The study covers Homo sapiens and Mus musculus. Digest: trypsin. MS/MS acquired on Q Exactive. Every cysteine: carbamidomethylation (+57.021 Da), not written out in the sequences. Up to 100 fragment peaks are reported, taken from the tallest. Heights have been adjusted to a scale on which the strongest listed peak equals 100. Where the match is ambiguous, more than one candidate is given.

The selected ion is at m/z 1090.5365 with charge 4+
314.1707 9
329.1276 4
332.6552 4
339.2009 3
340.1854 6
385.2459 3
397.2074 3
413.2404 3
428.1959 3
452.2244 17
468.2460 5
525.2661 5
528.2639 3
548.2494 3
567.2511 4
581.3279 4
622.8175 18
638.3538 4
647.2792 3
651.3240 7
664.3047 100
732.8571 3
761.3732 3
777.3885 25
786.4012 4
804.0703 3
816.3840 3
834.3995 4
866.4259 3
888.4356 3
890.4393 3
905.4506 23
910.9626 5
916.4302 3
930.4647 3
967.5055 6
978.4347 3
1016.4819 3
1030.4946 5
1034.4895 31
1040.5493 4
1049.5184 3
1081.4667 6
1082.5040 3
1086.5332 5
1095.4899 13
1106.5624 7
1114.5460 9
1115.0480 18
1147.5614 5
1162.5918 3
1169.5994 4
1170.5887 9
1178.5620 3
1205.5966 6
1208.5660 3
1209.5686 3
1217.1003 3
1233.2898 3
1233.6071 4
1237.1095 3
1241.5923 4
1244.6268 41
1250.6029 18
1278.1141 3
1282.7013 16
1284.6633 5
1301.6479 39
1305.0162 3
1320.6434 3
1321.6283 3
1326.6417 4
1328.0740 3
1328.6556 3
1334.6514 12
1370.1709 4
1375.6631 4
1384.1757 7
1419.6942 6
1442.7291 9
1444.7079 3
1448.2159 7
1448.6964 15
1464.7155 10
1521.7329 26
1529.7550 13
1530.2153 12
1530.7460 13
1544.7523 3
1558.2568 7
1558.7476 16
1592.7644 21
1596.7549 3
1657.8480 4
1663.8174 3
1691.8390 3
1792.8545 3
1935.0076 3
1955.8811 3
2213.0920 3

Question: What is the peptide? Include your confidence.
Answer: IAEVDASVVREICSKYIYDQCPAVAGYGPIEQLPDYNR, probability 99%

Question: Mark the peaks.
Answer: b3 (314.1707); CPA internal (329.1276); y5++ (332.6552); QLP internal (339.2009); PIE internal (340.1854); a4 (385.2459); GPIE internal (397.2074); b4 (413.2404); CPAV internal (428.1959); y3 (452.2244); PIEQ internal (468.2460); b5 (528.2639); y4 (567.2511); PIEQL internal (581.3279); y10++ (622.8175); y5-NH3 (647.2792); y11++ (651.3240); y5 (664.3047); y12++ (732.8571); y13++ (761.3732); y6 (777.3885); b22+++ (866.4259); y7-NH3 (888.4356); y7 (905.4506); b16++ (910.9626); y17++ (930.4647); b17++ (967.5055); y8-H2O (1016.4819); y8 (1034.4895); b19++ (1106.5624); y9 (1147.5614); b11 (1169.5994); b20++ (1170.5887); b21-H2O++ (1241.5923); y10 (1244.6268); b21++ (1250.6029); b12 (1282.7013); y11 (1301.6479); b23++ (1334.6514); b24-NH3++ (1375.6631); b24++ (1384.1757); b25++ (1419.6942); b13 (1442.7291); b26++ (1448.2159); y12 (1464.7155); y13 (1521.7329); b14 (1529.7550); y26-H2O++ (1530.2153); b14 isotope (1530.7460); b28++ (1558.2568); b28++ isotope (1558.7476); y14 (1592.7644); b15 (1657.8480); y15 (1691.8390)

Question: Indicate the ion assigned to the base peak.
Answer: For m/z 664.3047, the assignment is y5: the last 5 residues (PDYNR), charge 1+.

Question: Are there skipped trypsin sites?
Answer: Cleavage did not occur after R10 and K15; the total is 2.